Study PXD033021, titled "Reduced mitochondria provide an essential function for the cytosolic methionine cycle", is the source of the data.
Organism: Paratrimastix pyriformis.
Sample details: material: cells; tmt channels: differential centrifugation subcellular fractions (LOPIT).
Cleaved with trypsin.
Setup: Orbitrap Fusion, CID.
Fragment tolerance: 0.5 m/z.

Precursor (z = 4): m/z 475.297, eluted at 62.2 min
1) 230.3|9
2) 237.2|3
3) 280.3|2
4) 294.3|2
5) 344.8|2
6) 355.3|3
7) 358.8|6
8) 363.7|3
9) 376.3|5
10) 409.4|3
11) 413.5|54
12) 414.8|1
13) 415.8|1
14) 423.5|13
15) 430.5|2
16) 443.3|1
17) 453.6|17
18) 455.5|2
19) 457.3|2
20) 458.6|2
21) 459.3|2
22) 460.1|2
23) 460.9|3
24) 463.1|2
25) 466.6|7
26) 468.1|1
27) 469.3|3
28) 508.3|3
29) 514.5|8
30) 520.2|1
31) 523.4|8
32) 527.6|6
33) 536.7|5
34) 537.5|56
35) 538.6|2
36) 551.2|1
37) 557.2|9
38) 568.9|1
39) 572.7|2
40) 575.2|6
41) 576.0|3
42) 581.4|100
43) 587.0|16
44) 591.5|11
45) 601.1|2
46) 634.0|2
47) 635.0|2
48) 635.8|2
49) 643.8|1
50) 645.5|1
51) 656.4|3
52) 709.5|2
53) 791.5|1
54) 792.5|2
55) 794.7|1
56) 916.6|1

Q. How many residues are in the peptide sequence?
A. 10 amino acid residues.

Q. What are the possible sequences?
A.
#1 (+229.16)-K(+229.16)EEVEVPRPK(+229.16) - almost certain, 99%

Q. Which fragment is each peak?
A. 537.5: b5^2, 413.5: y5^2, 587.0: b6^2, 423.5: b3^2, 591.5: y8^2, 358.8: b2^2, 527.6: y7^2, 376.3: y1, 237.2: y2^2, 656.4: y9^2, 363.7: y4^2, 709.5: y4-17

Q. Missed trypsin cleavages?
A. The missed-cleavage count is 1, with no cut after K1.

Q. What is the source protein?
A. Radial spoke head 1 (PAPYR_1318, A0ABQ8UUT9), residues 191 to 200.

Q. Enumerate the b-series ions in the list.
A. b2, b3, b5 and b6.

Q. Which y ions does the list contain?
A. y1, y2, y4, y5, y7, y8 and y9.